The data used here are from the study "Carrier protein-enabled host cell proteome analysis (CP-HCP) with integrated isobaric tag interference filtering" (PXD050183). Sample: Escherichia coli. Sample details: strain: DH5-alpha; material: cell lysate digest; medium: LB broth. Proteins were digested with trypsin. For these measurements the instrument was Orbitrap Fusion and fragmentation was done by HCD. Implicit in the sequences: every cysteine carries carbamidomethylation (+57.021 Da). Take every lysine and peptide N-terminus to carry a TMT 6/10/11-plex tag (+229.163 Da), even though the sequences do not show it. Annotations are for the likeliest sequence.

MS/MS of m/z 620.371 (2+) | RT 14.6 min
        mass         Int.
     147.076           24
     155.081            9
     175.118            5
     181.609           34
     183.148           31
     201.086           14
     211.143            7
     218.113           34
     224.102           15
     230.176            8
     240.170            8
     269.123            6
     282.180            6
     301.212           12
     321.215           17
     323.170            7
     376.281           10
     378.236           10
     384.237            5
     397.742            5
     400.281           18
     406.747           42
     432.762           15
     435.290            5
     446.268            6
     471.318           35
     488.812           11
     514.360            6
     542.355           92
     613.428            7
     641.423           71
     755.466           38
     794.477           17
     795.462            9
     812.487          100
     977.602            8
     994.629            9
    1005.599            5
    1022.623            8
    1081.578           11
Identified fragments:
| m/z | ion |
|---|---|
| 147.076 | y1 |
| 155.081 | int(GP) |
| 201.086 | y2-NH3 |
| 218.113 | y2 |
| 301.212 | b1 |
| 400.281 | b2 |
| 471.318 | b3 |
| 514.360 | a4 |
| 542.355 | b4 |
| 613.428 | a5 |
| 641.423 | b5 |
| 755.466 | b6 |
| 794.477 | b7-H2O |
| 795.462 | b7-NH3 |
| 812.487 | b7 |
| 994.629 | a9 |
| 1005.599 | b9-NH3 |
| 1022.623 | b9 |
Plausible peptides:
- AVAAVNGPIAQ, almost certain, 99%
Chemical formula: C52[13C]4H95N14[15N]O16; Backbone bonds with an ion: 9 of 10; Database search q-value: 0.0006; From protein: Enolase (eno, P0A6Q1); Protein positions: 67-77; Organism: Escherichia coli; Precursor neutral mass: 1238.727 Da; Specificity: one end was not made by the enzyme